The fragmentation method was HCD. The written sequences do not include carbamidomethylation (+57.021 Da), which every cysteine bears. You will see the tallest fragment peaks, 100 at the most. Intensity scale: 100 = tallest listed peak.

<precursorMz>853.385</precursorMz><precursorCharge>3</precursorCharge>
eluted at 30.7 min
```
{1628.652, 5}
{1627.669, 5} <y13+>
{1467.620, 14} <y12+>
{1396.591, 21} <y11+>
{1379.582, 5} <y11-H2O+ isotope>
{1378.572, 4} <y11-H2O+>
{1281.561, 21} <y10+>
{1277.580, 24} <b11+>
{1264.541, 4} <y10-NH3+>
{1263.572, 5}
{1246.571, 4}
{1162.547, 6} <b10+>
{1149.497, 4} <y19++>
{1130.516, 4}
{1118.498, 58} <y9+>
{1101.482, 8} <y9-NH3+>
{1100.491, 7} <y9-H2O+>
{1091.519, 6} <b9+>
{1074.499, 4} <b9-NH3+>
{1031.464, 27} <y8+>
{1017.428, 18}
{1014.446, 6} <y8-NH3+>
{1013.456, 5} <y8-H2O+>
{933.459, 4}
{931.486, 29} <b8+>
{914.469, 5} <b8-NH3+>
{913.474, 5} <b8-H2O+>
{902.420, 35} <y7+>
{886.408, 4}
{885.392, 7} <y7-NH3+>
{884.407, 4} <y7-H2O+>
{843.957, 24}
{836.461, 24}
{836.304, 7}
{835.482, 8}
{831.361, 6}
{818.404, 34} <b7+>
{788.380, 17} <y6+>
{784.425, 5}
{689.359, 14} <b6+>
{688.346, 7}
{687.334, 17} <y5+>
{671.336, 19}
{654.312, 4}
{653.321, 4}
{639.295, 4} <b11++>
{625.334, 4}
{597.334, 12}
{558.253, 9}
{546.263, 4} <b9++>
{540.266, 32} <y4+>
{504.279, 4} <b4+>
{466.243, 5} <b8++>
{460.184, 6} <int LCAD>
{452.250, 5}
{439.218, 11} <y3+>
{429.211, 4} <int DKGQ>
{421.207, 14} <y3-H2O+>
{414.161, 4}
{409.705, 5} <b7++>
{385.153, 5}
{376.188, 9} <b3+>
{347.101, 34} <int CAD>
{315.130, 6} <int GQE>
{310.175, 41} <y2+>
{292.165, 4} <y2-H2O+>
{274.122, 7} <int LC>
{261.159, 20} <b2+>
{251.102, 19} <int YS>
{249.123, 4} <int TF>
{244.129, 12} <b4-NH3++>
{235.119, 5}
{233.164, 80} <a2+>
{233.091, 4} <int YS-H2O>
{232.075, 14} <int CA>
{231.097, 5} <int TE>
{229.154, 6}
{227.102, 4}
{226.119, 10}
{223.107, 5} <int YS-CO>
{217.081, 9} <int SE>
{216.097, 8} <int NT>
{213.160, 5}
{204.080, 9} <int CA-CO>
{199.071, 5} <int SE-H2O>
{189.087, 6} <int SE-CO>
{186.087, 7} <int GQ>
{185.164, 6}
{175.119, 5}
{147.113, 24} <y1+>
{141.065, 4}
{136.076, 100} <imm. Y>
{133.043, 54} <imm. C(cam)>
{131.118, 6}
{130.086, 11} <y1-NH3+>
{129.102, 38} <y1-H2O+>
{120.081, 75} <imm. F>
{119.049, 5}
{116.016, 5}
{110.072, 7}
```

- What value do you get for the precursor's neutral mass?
  Taking the proton mass 1.00728 off the m/z and then multiplying by 3 gives 2557.133 Da.

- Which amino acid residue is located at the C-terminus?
  K = lysine.

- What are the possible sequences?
  FIDKGQELCADYSENTFTEYK
Estimated confidence: confident

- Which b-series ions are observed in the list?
  b2, b3, b4, b6, b7, b8, b9, b10 and b11.